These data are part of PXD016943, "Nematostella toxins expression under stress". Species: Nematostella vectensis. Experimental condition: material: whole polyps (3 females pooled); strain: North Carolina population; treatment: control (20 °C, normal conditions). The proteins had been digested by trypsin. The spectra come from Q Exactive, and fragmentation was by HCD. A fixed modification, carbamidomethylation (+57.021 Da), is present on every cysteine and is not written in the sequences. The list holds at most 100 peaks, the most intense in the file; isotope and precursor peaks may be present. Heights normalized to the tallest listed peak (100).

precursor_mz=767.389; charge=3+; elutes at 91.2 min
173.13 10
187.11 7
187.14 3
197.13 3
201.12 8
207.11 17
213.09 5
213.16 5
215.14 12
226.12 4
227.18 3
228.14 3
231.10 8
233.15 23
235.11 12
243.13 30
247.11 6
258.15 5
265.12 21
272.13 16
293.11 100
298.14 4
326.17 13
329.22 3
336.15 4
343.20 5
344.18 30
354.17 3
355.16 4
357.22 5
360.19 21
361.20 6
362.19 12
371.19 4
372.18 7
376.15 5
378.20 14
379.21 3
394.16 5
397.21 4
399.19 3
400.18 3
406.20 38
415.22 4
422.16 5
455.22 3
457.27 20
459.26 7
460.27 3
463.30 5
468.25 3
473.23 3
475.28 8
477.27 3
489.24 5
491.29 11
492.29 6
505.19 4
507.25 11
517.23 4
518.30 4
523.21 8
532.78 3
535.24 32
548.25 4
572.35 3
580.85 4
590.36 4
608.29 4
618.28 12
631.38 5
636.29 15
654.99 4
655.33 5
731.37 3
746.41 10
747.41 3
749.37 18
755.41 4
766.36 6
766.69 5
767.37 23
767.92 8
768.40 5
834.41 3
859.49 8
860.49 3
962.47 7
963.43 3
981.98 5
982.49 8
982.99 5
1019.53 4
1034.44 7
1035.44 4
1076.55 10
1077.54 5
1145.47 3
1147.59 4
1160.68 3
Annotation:
518.30  y5
631.38  y6 +I
746.41  y7 +D
859.49  y8 +L
1019.53  y9 +C
1076.55  y10 +G
1147.59  y11 +A
201.12  b2 +TV
258.15  b3 +G
357.22  b4 +V
755.41  b8
173.13  a2
329.22  a4
747.41  y7 isotope
1077.54  y10 isotope
Candidate sequences:
1. TVGVVGNQPTEAAGCLDINASVK [good, 90%]
Modified residues: only the fixed ones; Chemical formula: C96H162N28O35S; Share of listed intensity explained: 10%; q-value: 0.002; Protein match: Propionyl-CoA carboxylase beta chain, mitochondrial (NEMVEDRAFT_v1g188859, A7SED5); Protein positions: 359-381; Taxon: Nematostella vectensis; Precursor neutral mass: 2299.145 Da; Residues whose order the peaks leave open: T1-V2, V5-Q8, P9-A12, N19-K23